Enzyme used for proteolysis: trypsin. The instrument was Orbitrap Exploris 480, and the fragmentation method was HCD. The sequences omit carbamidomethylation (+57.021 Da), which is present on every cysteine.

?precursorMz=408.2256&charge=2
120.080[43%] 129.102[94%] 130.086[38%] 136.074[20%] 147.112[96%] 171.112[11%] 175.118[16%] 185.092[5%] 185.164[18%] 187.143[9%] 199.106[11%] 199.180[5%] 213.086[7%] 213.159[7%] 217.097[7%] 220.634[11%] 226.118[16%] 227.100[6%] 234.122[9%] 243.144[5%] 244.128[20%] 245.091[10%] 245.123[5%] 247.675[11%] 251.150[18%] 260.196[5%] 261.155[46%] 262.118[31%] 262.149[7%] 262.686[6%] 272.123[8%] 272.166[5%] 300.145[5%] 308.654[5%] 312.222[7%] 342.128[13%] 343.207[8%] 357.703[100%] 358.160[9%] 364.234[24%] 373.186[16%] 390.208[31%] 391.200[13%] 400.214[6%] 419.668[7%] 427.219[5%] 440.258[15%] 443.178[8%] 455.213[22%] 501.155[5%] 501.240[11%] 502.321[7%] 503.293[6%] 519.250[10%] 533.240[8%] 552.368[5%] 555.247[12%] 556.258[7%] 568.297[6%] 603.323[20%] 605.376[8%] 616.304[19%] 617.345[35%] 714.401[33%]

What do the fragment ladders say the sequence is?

The precursor at m/z 408.2256, charge 2+, has a neutral mass of 814.437 Da.

y ladder, starting at 19.018 for water plus a proton, read from the C-terminus:
y1 147.112: +128.094 = K
y2 260.196: +113.084 = L/I
y4 502.321: +242.125 = a gap that may be E + L/I, or K + N (this step gives no order)
y5 617.345: +115.024 = D
y6 714.401: +97.056 = P
Gap from the last y ion to MH+: 101.04 = T

From a start of one proton (1.007), the b ions read from the N-terminal end:
b2 199.106: +198.099 = a gap that may be P + T (this step gives no order)
b4 443.178: +244.072 = a gap that may be D + E, or M(+15.99) + P (this step gives no order)
b5 556.258: +113.080 = L/I
From the last b ion up to MH+ less water: 241.18 = a gap that may be K + L/I (this step gives no order)

Between the cleavages of b 443.178 and y 502.321, by the precursor mass: 129.05 = E

The spectrum matches TPDELIK, whose calculated mass is 814.444 Da. The ladders do not distinguish L from I.

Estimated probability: 0.90
Peak identities:
mz,ion
129.10,y1-18
130.09,y1-17
147.11,y1
171.11,a2
199.11,b2
260.20,y2
342.13,int. PDE
357.70,y6(2+)
358.16,int. DEL
443.18,b4
455.21,int. PDEL
502.32,y4
556.26,b5
568.30,int. PDELI
617.35,y5
714.40,y6